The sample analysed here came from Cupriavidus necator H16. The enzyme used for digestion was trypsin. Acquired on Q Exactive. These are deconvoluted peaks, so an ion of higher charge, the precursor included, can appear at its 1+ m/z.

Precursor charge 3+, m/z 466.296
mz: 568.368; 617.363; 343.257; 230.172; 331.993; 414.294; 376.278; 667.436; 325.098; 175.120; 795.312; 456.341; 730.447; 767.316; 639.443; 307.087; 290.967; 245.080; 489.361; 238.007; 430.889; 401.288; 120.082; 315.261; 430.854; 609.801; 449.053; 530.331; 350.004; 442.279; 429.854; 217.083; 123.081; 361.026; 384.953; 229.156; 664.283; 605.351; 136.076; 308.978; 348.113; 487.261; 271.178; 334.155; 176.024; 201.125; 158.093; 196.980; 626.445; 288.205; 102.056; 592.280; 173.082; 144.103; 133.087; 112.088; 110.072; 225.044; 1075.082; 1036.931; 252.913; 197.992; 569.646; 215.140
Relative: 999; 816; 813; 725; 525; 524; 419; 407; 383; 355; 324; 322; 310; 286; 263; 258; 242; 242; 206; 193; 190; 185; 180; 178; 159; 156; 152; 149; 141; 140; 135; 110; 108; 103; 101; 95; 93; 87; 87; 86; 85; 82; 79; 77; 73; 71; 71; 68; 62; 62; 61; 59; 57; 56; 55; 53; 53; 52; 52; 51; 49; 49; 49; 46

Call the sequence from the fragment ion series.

Converting the precursor at m/z 466.296 (3+) to neutral mass gives 1395.866 Da.

For the y series, read from the C-terminus and start from water plus a proton (19.018):
y1 175.120: +156.102 = R
y2 288.205: +113.085 = L/I
y3 401.288: +113.083 = L/I
y4 530.331: +129.043 = E
y5 617.363: +87.032 = S
y6 730.447: +113.084 = L/I
Step from the last y ion to MH+: 666.43 = an open gap

b series, reading in from the N-terminus, initial value a proton (1.007):
b1 343.257: +342.250 = L/I with the terminal +229.16
b2 414.294: +71.037 = A
b4 568.368: +154.074 = a mass that would fit G + P
b5 667.436: +99.068 = V

Combined: (tmt)-LA(154.074 Da)VLSELLR. These steps give only the mass of each gap. L = Leu or Ile.

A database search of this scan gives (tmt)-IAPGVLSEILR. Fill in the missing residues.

- PG: calculated 154.074, observed 154.074
Its calculated mass is 1395.865 Da, and the precursor gives 1395.866.

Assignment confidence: 99%
Marked peaks: b4 568.37; y5 617.36; b1 343.26; tag ion 230.17; b2 414.29; b5 667.44; y1 175.12; y6 730.45; a5 639.44; y3 401.29; a1 315.26; y4 530.33; y2-NH3 271.18; y1-NH3 158.09; y2 288.21; imm. E 102.06; imm. R-NH3 112.09